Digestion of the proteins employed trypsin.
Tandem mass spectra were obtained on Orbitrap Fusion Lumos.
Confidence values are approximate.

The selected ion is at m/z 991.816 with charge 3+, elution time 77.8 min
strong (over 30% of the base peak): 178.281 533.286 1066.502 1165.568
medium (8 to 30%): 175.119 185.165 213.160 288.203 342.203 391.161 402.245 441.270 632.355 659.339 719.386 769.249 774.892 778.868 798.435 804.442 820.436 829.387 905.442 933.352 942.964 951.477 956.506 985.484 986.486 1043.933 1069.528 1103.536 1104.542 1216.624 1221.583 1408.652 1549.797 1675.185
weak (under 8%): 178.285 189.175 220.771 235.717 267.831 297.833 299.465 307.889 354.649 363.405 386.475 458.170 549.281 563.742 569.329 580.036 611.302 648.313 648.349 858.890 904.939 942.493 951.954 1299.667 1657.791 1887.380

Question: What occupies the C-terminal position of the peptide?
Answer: That is arginine (R).

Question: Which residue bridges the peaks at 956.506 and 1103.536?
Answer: The gap is 147.030, which matches methionine (M) with oxidation, residue mass 147.035.

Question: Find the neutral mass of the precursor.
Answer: Multiplying (m/z − 1.00728) by 3 gives a neutral mass of 2972.426 Da.

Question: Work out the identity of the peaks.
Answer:
ion	m/z
y1	175.119
a2	185.165
b2	213.160
y2	288.203
b3	342.203
internal-FNE	391.161
y3	402.245
b4	441.270
y4	549.281
b5	569.329
y5	648.349
y6	719.386
b7	798.435
y7	820.436
y8	951.477
b9	956.506
y9	1066.502
b10	1103.536
b10 13C	1104.542
y10	1165.568
b11	1216.624
b12-H2O	1299.667
y12	1408.652

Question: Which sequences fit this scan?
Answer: {"LVEVQQTSAM(ox)LTTFNEVDMTAVM(ox)NLR": "98%"}

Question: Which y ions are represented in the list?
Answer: y1, y2, y3, y4, y5, y6, y7, y8, y9, y10 and y12.